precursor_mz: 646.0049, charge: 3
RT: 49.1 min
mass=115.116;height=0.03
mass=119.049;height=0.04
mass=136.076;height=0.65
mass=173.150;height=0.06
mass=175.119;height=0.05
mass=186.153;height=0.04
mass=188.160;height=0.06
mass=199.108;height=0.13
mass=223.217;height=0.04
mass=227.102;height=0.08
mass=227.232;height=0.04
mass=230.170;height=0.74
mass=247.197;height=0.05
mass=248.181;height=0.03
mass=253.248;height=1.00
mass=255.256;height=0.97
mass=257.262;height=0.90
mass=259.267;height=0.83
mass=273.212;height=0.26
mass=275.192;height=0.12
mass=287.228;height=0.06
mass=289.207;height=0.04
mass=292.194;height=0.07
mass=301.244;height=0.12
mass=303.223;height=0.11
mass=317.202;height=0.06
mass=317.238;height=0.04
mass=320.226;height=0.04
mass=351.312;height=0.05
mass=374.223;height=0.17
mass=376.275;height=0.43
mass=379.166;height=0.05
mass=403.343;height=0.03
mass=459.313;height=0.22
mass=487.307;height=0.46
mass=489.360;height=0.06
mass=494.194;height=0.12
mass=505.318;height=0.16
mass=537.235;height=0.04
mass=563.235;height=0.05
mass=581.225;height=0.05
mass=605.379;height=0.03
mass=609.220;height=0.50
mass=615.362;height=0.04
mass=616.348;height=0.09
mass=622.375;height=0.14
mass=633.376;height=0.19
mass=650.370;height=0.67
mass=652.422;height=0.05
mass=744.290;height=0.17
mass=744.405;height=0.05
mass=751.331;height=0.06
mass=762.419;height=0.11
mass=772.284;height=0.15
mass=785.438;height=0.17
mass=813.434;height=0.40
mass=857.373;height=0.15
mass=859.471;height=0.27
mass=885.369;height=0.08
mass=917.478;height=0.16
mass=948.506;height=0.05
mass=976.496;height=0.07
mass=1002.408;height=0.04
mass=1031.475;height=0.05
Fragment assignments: y_1 at 376.275, y_2 at 505.318, y_3 at 633.376, y_4 at 762.419, y_5 at 859.471, b_1 at 317.202, b_2 at 374.223, b_3 at 487.307, b_4 at 650.370, b_5 at 813.434, b_6 at 976.496, y_3-H2O at 615.362, y_3-NH3 at 616.348, y_4-H2O at 744.405, a_1 at 289.207, a_3 at 459.313, a_4 at 622.375, a_5 at 785.438, a_6 at 948.506, imm(Y) at 136.076, intact tag at 230.170
Candidates, best first:
1. [TMT6plex]-SGIYYYTPEQEK[TMT6plex] | 0.90
Elemental formula: C84[13C]8H136N16[15N]2O27
Precursor error: -5.3 ppm
Backbone bonds with an ion: 11 of 11

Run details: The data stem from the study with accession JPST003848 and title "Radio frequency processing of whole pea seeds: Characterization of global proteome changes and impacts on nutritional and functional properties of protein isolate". Source species: Lathyrus oleraceus subsp. oleraceus. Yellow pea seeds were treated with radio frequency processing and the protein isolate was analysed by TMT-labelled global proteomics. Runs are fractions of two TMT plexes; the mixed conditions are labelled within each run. Sample details: material: seed protein isolate. Digest: trypsin. Instrument for these spectra: Q Exactive.